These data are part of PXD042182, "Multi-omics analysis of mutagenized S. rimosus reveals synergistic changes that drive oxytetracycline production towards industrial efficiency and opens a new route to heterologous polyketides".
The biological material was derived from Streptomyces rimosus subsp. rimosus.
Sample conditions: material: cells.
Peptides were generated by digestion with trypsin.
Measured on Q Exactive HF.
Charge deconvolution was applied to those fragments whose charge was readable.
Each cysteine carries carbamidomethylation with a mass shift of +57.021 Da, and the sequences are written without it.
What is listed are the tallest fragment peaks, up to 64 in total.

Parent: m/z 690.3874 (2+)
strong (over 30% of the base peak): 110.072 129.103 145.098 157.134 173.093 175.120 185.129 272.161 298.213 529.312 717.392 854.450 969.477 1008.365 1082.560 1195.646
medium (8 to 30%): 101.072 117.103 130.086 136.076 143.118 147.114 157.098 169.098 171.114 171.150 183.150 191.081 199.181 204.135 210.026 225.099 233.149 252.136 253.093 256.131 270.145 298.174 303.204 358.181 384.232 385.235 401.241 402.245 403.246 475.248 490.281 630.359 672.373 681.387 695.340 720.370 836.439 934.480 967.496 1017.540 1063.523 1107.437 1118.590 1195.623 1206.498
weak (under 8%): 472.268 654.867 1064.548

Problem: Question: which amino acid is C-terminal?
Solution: The residue is arginine (R).

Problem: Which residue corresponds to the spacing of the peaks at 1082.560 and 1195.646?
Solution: The observed gap, 113.086, agrees with the residue mass of leucine or isoleucine (L/I), 113.084.

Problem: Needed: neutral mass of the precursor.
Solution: Neutral mass: 1378.760 Da; formula: (m/z − 1.00728) × 2.

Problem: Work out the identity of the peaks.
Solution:
m/z 175.120: y1 +R
m/z 529.312: y5
m/z 630.359: y6 +T
m/z 717.392: y7 +S
m/z 854.450: y8 +H
m/z 969.477: y9 +D
m/z 1082.560: y10 +I
m/z 1195.646: y11 +L
m/z 654.867: y12²⁺ +L
m/z 185.129: b2 +AL
m/z 298.213: b3 +L
m/z 836.439: y8-H2O
m/z 1064.548: y10-H2O
m/z 1017.540: b10-H2O
m/z 157.134: a2
m/z 681.387: prec-H2O²⁺
m/z 143.118: GL-CO internal
m/z 171.114: GL internal
m/z 225.099: HS internal
m/z 253.093: DH internal
m/z 110.072: H immonium

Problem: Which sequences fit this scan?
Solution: ALLIDHSTPSGLR
Chance of being right: 0.99

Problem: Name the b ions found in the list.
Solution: b2 and b3.

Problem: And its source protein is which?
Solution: Zinc-type alcohol dehydrogenase-like protein (SRIMR7_35240, A0ABY3ZDF2), residues 3 to 15.

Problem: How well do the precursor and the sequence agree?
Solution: Calculation gives m/z 690.3857, hence an error of +2.5 ppm.

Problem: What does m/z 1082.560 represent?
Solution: Assignment for m/z 1082.560: y10, i.e. the last 10 residues (IDHSTPSGLR), charge 1+.